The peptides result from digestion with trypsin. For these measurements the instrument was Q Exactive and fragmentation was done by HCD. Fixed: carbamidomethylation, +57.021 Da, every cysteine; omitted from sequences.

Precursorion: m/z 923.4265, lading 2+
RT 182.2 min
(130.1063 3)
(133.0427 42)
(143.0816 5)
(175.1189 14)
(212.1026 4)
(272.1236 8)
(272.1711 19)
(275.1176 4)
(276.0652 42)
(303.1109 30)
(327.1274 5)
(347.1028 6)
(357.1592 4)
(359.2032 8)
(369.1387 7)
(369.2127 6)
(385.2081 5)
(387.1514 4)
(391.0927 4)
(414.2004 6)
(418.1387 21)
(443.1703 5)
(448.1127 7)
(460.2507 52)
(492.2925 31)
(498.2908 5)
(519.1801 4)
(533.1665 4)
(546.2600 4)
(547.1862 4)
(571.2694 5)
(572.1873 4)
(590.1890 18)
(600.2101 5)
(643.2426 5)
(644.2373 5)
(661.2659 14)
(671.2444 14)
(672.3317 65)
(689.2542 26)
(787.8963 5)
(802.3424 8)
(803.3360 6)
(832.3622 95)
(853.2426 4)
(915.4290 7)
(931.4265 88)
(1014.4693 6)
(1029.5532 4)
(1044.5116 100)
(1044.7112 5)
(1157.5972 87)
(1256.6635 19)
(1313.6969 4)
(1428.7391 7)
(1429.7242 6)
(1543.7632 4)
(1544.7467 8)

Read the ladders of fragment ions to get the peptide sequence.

Precursor m/z 923.4265, charge 2+, neutral mass 1844.838 Da.

y series, read from the C-terminus, beginning at water plus a proton (19.018):
y1 175.1189: +156.1011 = R
y2 272.1711: +97.0522 = P
y3 359.2032: +87.0321 = S
y4 460.2507: +101.0475 = T
y6 672.3317: +212.0810 = possibly D + P
y7 832.3622: +160.0305 = C(+57.02)
y8 931.4265: +99.0643 = V
y9 1044.5116: +113.0851 = L/I
y10 1157.5972: +113.0856 = L/I
y11 1256.6635: +99.0663 = V
y12 1313.6969: +57.0334 = G
From the final y ion to the whole peptide (MH+): 532.15 = a gap of unknown composition

b series read N-terminus first; origin at a proton (1.007):
b2 143.0816: +142.0743 = tentatively A + A
b3 303.1109: +160.0293 = C(+57.02)
b4 418.1387: +115.0278 = D
b5 533.1665: +115.0278 = tentatively D
b6 590.1890: +57.0225 = G
b7 689.2542: +99.0652 = V
b8 802.3424: +113.0882 = L/I
b9 915.4290: +113.0866 = L/I

So far the sequence reads <gap 142.0743>CD<gap 115.0278>GVLLVC<gap 212.0810>TSPR, with masses in place of the unread parts. Each L may be isoleucine.

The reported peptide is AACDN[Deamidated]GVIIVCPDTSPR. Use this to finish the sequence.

142.0743 = AA (calculated 142.074)
115.0278 = N[Deamidated] (calculated 115.027)
212.0810 = PD (calculated 212.080)
Total: 1844.840 Da calculated, 1844.838 Da from the precursor.

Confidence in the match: firm
Ions assigned: y1+ at 175.1189; y2+ at 272.1711; y3+ at 359.2032; y4+ at 460.2507; y6+ at 672.3317; y7+ at 832.3622; y8+ at 931.4265; y9+ at 1044.5116; y10+ at 1157.5972; y11+ at 1256.6635; y12+ at 1313.6969; b2+ at 143.0816; b3+ at 303.1109; b4+ at 418.1387; b5+ at 533.1665; b6+ at 590.1890; b7+ at 689.2542; b8+ at 802.3424; b9+ at 915.4290; b7-H2O+ at 671.2444; a3+ at 275.1176; int. N[Deamidated]GV at 272.1236; int. CD at 276.0652; int. ACD at 347.1028; int. VCP at 357.1592; int. N[Deamidated]GVI at 385.2081; int. DN[Deamidated]GV at 387.1514; int. CDN[Deamidated] at 391.0927; int. CDN[Deamidated]G at 448.1127; C(cam) immonium at 133.0427